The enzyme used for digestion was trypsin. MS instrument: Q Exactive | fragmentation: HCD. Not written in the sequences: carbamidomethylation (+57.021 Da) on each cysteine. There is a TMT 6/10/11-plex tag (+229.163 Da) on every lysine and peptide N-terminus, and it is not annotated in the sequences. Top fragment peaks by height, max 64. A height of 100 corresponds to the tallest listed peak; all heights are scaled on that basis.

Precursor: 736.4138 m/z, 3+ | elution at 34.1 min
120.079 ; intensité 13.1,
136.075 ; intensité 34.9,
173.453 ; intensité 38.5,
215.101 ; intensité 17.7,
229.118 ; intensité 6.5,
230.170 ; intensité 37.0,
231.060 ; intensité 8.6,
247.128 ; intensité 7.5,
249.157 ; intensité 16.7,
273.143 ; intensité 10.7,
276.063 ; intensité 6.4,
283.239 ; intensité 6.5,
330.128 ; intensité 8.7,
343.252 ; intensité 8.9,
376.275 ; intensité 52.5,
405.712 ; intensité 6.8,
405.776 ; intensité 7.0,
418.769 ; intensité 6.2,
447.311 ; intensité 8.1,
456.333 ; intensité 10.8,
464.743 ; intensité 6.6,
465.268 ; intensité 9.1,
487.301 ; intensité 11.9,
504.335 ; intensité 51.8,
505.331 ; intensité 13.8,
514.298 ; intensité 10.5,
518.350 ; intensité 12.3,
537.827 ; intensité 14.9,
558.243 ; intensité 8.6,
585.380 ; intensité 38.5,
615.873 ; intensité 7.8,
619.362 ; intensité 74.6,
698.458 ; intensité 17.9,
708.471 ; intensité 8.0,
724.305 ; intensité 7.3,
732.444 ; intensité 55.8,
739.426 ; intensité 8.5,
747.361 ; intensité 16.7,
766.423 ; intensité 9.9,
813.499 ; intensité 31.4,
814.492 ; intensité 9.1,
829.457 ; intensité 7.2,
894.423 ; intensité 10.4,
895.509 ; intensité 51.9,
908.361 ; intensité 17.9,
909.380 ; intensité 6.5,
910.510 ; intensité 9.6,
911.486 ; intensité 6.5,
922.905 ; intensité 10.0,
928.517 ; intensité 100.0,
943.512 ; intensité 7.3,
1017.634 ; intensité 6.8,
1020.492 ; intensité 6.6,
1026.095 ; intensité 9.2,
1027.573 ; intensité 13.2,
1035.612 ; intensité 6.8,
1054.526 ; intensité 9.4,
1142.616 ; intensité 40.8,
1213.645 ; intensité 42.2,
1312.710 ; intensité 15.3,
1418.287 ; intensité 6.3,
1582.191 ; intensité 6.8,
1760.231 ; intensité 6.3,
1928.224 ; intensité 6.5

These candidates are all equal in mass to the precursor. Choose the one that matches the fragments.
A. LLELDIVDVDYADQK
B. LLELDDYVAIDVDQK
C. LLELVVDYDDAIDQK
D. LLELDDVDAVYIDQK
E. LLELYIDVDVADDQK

D: LLELDDVDAVYIDQK. Per candidate, the matched b and y ions number 8 for A, 9 for B, 8 for C, 15 for D and 7 for E.

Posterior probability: 99%
Marked peaks:
376.275	y1
504.335	y2
619.362	y3
732.444	y4
895.509	y5
343.252	b1
456.333	b2
585.380	b3
698.458	b4
813.499	b5
928.517	b6
1027.573	b7
1142.616	b8
1213.645	b9
1312.710	b10
487.301	y2-NH3
910.510	b6-H2O
215.101	internal-DV
229.118	internal-LD
231.060	internal-DD
330.128	internal-DDV
136.075	imm. Y
230.170	whole tag